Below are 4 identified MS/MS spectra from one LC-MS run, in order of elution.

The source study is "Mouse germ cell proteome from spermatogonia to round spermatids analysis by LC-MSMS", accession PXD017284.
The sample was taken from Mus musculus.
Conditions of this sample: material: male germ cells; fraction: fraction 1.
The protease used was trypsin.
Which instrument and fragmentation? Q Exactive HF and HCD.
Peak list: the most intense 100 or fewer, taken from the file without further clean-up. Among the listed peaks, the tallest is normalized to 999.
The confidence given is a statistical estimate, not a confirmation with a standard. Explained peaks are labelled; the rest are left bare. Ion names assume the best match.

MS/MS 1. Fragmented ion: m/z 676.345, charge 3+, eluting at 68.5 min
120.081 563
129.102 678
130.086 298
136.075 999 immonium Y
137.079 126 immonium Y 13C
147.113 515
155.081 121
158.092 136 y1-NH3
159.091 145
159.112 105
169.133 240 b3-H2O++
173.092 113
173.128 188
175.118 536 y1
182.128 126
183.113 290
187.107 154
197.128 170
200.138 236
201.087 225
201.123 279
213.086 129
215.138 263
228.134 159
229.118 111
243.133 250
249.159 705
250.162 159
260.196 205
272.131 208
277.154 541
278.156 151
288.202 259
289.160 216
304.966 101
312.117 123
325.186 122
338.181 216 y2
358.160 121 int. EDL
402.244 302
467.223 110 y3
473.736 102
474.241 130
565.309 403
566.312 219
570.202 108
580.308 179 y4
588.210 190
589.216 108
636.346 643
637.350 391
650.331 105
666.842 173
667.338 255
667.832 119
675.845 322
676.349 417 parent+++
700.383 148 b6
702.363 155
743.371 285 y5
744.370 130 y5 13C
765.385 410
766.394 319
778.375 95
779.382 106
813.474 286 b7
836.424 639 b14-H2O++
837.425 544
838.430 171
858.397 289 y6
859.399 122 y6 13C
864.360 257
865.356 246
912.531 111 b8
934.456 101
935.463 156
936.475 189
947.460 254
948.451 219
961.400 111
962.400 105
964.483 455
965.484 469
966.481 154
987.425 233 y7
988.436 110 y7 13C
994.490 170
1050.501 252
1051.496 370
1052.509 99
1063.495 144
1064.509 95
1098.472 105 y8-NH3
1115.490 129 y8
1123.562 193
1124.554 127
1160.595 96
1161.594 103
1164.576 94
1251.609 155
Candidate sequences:
1) KLITEDLVQEN(+0.98)YLEYR, probability 0.99

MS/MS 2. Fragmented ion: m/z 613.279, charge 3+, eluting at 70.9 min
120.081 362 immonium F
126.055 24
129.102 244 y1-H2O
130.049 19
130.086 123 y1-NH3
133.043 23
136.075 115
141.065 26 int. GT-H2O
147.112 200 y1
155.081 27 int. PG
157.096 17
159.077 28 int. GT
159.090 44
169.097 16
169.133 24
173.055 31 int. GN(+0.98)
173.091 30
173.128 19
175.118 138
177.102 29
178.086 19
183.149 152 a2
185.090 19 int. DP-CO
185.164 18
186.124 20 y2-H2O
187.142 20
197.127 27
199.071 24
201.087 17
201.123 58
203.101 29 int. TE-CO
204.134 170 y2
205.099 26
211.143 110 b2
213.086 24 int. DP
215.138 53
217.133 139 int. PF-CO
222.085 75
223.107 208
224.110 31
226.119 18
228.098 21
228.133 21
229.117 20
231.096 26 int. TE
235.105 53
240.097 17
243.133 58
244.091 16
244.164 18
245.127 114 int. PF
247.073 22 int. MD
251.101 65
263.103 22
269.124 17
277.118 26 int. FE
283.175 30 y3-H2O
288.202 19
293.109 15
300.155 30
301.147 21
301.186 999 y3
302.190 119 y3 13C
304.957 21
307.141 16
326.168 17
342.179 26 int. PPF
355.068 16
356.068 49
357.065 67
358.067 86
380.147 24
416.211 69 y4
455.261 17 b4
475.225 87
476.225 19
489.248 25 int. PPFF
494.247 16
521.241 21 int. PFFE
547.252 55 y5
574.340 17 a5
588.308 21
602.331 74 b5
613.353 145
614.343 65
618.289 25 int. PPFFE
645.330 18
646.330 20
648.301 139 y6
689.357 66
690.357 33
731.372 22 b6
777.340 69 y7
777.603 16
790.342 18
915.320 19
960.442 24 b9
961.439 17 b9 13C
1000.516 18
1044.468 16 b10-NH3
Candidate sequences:
1) LPPFFEGN(+0.98)GTETMDPGK, probability 0.90

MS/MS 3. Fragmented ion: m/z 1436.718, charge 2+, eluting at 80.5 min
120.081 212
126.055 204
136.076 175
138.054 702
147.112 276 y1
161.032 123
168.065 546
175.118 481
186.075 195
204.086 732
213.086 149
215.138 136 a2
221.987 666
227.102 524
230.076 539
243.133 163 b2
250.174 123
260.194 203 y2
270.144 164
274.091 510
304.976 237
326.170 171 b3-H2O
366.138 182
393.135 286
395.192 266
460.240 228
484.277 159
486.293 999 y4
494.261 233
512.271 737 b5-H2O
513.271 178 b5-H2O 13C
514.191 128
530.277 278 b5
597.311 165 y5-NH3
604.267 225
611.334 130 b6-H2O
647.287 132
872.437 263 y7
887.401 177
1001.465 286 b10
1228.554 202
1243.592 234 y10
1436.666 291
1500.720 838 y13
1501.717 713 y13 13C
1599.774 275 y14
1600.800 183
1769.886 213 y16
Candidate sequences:
1) ELTSVVAEN(+0.98)GTGLVGSLELEEEQPELK isolated at M+1, probability 0.90

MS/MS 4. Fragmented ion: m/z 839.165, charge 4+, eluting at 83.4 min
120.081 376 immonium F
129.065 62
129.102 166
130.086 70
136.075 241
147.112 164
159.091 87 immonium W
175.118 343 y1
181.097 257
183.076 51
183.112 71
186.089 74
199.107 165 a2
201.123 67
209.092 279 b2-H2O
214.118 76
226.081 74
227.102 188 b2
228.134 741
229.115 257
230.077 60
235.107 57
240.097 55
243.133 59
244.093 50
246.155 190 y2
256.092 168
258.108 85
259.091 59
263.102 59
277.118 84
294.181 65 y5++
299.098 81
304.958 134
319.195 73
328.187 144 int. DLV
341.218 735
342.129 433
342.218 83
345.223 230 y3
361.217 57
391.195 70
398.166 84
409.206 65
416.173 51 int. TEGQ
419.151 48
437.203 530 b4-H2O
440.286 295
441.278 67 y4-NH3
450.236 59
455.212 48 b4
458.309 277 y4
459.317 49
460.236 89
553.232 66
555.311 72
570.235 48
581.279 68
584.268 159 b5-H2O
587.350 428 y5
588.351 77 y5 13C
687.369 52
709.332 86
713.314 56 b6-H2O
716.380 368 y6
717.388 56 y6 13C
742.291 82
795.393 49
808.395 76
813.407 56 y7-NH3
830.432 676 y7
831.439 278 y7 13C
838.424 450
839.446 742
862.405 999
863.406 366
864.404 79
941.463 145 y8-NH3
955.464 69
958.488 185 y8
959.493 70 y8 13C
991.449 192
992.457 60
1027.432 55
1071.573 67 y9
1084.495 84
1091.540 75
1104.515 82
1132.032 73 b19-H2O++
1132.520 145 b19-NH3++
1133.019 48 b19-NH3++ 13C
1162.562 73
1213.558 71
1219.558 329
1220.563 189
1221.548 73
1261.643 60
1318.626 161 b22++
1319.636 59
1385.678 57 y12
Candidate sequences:
1) EPLDFEQWVEKDLVHTEGQLQNEEIVAR isolated at M+2, probability 0.90